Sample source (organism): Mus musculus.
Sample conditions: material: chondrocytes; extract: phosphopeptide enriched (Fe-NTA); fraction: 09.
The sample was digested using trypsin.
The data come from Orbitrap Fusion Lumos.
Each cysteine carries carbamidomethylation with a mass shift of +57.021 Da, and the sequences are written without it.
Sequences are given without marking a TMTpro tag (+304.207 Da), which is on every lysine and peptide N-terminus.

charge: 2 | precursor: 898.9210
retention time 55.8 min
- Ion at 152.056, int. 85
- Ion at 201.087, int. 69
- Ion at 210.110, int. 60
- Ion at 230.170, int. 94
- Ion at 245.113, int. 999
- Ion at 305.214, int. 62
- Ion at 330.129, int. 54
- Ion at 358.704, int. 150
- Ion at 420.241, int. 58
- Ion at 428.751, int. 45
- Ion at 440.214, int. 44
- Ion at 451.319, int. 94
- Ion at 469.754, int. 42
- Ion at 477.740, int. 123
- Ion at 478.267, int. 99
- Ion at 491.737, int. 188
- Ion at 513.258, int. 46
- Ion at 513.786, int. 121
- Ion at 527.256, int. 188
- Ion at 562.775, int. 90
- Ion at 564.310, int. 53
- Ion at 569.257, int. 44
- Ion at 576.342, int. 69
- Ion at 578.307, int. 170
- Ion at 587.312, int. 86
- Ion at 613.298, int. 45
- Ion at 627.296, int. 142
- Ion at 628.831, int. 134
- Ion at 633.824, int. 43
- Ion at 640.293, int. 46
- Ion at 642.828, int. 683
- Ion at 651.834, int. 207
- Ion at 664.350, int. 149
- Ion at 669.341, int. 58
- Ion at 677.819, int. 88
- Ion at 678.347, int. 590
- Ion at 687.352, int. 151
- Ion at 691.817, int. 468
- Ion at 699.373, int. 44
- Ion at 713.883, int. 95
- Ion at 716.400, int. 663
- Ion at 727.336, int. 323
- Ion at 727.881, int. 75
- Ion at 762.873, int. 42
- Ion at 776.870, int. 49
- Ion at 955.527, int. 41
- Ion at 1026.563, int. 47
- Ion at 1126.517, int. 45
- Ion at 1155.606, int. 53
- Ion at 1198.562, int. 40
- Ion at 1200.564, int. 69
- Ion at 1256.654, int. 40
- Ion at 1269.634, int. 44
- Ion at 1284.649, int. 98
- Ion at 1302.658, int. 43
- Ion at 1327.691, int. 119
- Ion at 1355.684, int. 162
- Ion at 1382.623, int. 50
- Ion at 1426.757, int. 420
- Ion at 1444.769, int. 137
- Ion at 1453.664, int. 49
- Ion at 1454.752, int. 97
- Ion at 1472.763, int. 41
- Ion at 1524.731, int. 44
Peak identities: 245.113 y2+; 420.241 b1+; 576.342 b2+; 527.256 b7++; 562.775 b8++; 627.296 b9++; 1382.623 b10+; 691.817 b10++; 1453.664 b11+; 727.336 b11++; 776.870 b12++; 716.400 b4-H3PO4+; 955.527 b7-H3PO4+; 478.267 b7-H3PO4++; 1026.563 b8-H3PO4+; 513.786 b8-H3PO4++; 1155.606 b9-H3PO4+; 578.307 b9-H3PO4++; 1284.649 b10-H3PO4+; 642.828 b10-H3PO4++; 1355.684 b11-H3PO4+; 678.347 b11-H3PO4++; 1454.752 b12-H3PO4+; 727.881 b12-H3PO4++; 201.087 int. AE; 330.129 int. AEE; 440.214 int. PAAAE; 569.257 int. PAAAEE; 305.214 intact tag
Best candidate: DRAS[Phospho]PAAAEEAVPE [99%]
Monoisotopic mass: 1795.8314 Da | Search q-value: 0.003 | Protein's organism: Mus musculus | Measured neutral mass: 1795.827 Da | Peptide ends: one end was not made by the enzyme | Order not shown by the fragments: A3-A7, P13-E14